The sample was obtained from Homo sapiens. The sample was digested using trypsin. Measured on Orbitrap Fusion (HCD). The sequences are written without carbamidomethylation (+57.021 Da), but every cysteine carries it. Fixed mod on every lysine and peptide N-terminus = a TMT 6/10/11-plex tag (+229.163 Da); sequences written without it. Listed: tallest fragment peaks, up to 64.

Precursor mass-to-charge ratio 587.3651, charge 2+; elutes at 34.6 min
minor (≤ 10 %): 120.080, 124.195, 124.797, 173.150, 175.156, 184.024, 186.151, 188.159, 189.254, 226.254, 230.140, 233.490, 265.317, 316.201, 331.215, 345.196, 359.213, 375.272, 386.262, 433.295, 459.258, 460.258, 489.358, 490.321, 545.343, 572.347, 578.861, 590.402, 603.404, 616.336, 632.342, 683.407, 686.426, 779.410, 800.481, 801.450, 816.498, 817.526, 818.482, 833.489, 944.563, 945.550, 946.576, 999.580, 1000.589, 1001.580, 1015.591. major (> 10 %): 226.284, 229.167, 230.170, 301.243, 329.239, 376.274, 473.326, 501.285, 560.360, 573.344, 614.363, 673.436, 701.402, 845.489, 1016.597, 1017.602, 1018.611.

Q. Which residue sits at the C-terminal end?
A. Lysine [K].

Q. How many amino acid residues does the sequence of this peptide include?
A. The peptide has 7 residues.

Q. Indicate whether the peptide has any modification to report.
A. No, nothing to report.

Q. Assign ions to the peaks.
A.
mz,ion
376.274,y1+
473.326,y2+
560.360,y3+
673.436,y4+
845.489,y6+
329.239,b1+
386.262,b2+
501.285,b3+
614.363,b4+
701.402,b5+
301.243,a1+
230.170,cleaved tag

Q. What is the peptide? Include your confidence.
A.
1. VGDISPK [confident]

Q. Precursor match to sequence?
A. By calculation the m/z is 587.3658, which means an error of -1.2 ppm.

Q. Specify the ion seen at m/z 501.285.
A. Peak m/z 501.285 -> b3+: the first 3 residues (VGD), charge 1+.